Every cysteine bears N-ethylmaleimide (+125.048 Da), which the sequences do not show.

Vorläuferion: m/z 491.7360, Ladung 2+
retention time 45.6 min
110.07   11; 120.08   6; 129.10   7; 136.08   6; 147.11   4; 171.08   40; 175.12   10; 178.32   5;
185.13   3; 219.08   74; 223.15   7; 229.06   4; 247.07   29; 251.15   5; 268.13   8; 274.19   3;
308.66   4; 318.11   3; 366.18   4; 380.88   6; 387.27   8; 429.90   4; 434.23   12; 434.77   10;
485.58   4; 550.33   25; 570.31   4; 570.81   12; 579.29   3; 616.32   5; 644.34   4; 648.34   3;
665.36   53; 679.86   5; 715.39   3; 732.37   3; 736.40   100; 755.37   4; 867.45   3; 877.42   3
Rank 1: DMAN(deam)YLVR
Assignment confidence: very high
Theoretical neutral mass: 981.4590 Da
Backbone bonds with an ion: 7 of 7
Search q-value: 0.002
Order not shown by the fragments: none
Matched peaks:
110.07   11 = ?; 120.08   6 = ?; 129.10   7 = ?; 136.08   6 = imm Y; 147.11   4 = ?; 171.08   40 = ?; 175.12   10 = y1+; 178.32   5 = ?;
185.13   3 = ?; 219.08   74 = a2+; 223.15   7 = ?; 229.06   4 = b2-H2O+; 247.07   29 = b2+; 251.15   5 = ?; 268.13   8 = ?; 274.19   3 = y2+;
308.66   4 = ?; 318.11   3 = b3+; 366.18   4 = ?; 380.88   6 = ?; 387.27   8 = y3+; 429.90   4 = ?; 434.23   12 = y7++; 434.77   10 = ?;
485.58   4 = ?; 550.33   25 = y4+; 570.31   4 = ?; 570.81   12 = ?; 579.29   3 = ?; 616.32   5 = ?; 644.34   4 = ?; 648.34   3 = y5-NH3+;
665.36   53 = y5+; 679.86   5 = ?; 715.39   3 = ?; 732.37   3 = ?; 736.40   100 = y6+; 755.37   4 = ?; 867.45   3 = ?; 877.42   3 = ?

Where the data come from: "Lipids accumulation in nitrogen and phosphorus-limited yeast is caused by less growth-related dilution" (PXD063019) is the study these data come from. The study's record names Yarrowia lipolytica and Rhodotorula toruloides. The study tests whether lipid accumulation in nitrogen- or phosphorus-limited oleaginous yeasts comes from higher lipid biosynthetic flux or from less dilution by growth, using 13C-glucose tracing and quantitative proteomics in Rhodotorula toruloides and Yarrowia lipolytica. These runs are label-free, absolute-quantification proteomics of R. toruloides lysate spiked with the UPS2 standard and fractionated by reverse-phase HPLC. The sample: strain: IFO0880; material: cells; method: label-free data-dependent acquisition, Orbitrap Fusion Lumos. Digestion: trypsin. Peptides were fragmented with HCD.